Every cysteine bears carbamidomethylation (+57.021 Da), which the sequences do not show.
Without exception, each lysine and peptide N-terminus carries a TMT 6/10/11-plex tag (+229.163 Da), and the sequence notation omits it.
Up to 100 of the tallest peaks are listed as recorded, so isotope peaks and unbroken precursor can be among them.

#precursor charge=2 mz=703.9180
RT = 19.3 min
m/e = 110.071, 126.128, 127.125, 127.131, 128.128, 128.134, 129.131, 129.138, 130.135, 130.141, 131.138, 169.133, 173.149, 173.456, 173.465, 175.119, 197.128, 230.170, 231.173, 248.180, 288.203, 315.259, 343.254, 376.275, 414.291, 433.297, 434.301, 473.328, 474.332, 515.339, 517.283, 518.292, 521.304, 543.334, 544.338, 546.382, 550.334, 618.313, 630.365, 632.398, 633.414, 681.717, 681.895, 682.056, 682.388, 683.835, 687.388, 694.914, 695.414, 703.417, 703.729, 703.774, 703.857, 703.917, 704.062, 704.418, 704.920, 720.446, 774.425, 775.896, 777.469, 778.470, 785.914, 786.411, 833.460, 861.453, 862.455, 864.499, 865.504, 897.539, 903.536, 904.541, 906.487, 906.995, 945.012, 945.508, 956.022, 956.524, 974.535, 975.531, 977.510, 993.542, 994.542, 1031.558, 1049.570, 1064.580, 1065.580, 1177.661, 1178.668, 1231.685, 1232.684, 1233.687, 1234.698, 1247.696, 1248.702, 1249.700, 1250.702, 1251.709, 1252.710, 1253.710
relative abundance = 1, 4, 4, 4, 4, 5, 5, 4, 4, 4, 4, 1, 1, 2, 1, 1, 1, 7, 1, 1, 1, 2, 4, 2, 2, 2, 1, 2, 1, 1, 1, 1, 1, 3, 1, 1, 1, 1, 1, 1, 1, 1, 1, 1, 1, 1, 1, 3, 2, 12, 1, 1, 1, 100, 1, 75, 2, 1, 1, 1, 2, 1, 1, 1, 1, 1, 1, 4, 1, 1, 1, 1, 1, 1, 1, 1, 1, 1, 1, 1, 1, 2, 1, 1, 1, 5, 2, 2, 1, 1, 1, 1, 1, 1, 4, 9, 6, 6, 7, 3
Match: LAESGSSLGK (99%)
PTMs: only the fixed ones
Calculated monoisotopic mass: 1405.8182 Da
Precursor error: +2.3 ppm
Matched intensity: 77%
Backbone bonds with an ion: 9 of 9
From protein: FAD synthase (FLAD1, Q8NFF5)
Position in protein: 369-378
Precursor neutral mass: 1405.821 Da
What each peak is: 703.92 (precursor++); 704.42 (precursor++ M+1); 230.17 (tag ion); 129.13 (tag reporter); 1064.58 (y9); 128.13 (tag reporter); 127.13 (tag reporter); 127.13 (tag reporter); 343.25 (b1); 130.14 (tag reporter); 864.50 (y7); 126.13 (tag reporter); 131.14 (tag reporter); 130.14 (tag reporter); 129.14 (tag reporter); 128.13 (tag reporter); 543.33 (b3); 694.91 (precursor-H2O++); 433.30 (y2); 993.54 (y8); 376.28 (y1); 414.29 (b2); 1065.58 (y9 M+1); 695.41 (precursor-H2O++ M+1); 315.26 (a1); 777.47 (y6); 704.92 (precursor++ M+2); 865.50 (y7 M+1); 861.45 (b7); 974.54 (b8); 630.37 (b4); 956.52 (b8-H2O); 994.54 (y8 M+1); 1031.56 (b9); 975.53 (b8 M+1); 687.39 (b5); 633.41 (y4); 774.43 (b6); 515.34 (a3); 720.45 (y5); 546.38 (y3); 544.34 (b3 M+1); 778.47 (y6 M+1); 231.17 (tag ion M+1); 862.46 (b7 M+1); 434.30 (y2 M+1); 833.46 (a7)

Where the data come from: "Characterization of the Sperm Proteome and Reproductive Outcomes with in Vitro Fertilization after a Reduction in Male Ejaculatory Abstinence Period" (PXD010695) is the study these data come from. The sample material stems from Homo sapiens. The study asks why semen from a short ejaculatory abstinence gives better sperm quality and IVF outcomes. Normal men gave a semen sample after 3–7 days of abstinence and a second one after 1–3 hours, and sperm proteomes and protein lysine modifications were compared between the two abstinence periods. Sample details: material: sperm from semen; clinical group: normal. The digesting enzyme was trypsin. The fragmentation method was HCD, and the measurements were made on Orbitrap Fusion.